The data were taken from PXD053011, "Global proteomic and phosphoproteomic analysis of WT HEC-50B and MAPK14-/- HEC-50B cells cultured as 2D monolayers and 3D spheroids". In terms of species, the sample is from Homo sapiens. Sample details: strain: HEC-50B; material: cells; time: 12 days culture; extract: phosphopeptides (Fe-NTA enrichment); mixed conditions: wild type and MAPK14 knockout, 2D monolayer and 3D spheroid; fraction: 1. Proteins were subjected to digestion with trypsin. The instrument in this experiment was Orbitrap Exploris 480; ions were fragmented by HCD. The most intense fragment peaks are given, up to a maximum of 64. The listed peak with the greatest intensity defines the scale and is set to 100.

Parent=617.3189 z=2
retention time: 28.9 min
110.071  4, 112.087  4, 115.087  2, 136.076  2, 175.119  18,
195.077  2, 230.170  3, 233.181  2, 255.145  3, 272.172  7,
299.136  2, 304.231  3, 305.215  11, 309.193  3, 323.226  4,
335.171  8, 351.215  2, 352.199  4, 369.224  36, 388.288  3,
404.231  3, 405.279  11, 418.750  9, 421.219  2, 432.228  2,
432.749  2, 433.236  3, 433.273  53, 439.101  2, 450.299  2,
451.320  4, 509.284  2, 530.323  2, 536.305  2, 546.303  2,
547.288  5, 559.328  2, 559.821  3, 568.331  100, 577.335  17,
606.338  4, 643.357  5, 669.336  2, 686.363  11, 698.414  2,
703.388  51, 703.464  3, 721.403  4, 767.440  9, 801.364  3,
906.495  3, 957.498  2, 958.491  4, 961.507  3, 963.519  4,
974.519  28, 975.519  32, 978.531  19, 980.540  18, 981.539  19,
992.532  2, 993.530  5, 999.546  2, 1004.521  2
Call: [TMTpro]-QPPAS[Phospho]PPR
Conf.: 99%
Not ruled out: n/a
Theoretical neutral mass: 1232.6239 Da
Explained intensity: 55%
Source protein: Proline-rich protein 14 (PRR14, Q9BWN1)
Position in protein: 89-96
Protein's organism: Homo sapiens
Peak identities:
112.09,Imm-R-NH3
175.12,y1
255.15,y2-NH3
272.17,y2
305.22,intact tag
351.22,y3-H2O
352.20,y3-NH3
369.22,y3
405.28,a1
433.27,b1
509.28,y5-H3PO4
530.32,b2
568.33,precursor-H3PO4++
606.34,y6-H3PO4
698.41,b4
703.39,y7-H3PO4
767.44,b5-H3PO4
801.36,y7